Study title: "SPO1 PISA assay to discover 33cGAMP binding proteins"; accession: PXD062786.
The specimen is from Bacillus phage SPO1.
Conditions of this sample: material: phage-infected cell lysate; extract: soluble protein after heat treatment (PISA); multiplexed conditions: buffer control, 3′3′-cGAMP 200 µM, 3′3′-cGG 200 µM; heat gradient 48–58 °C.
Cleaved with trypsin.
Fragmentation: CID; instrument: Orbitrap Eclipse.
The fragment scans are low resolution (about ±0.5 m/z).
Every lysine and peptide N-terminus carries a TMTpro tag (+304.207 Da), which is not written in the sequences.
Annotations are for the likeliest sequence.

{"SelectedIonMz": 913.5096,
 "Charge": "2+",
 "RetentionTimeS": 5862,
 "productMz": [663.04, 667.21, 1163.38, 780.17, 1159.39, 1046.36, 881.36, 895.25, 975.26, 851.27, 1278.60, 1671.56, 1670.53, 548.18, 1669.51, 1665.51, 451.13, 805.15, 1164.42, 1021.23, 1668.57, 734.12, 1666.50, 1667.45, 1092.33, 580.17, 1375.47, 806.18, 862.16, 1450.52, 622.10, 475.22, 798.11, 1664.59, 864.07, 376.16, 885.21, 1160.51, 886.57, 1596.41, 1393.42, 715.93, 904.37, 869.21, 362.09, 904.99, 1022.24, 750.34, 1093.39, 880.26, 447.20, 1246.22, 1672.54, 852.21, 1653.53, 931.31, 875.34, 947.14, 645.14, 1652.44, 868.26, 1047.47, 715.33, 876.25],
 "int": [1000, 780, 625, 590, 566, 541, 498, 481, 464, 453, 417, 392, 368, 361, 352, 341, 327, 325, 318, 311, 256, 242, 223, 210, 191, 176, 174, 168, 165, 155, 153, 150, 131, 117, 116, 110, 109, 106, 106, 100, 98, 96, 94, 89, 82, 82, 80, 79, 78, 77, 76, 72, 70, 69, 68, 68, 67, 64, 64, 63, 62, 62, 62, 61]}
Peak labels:
ion	m/z
y1 +K	451.13
y2 +E	580.17
y3 +S	667.21
y4 +I	780.17
y5 +A	851.27
y7 +GL	1021.23
y8 +A	1092.33
y9 +A	1163.38
y10 +D	1278.60
y11 +D	1393.42
y12 +G	1450.52
b1 +A	376.16
b3 +GD	548.18
b4 +D	663.04
b5 +A	734.12
b6 +A	805.15
b7 +G	862.16
b8 +L	975.26
b9 +A	1046.36
b10 +I	1159.39
b11 +S	1246.22
b12 +E	1375.47
b4-18	645.14
b5-18	715.93
precursor-18^2+	904.37
b6 iso1	806.18
y5 iso1	852.21
y7 iso1	1022.24
b9 iso1	1047.47
y8 iso1	1093.39
b10 iso1	1160.51
y9 iso1	1164.42
Peptide matches:
  AGDDAAGLAISEK [0.99]
Modifications: only the fixed ones
Precursor error: -1.7 ppm
Share of listed intensity explained: 64%
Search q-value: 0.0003
Neutral mass: 1825.005 Da
Order taken from the database: none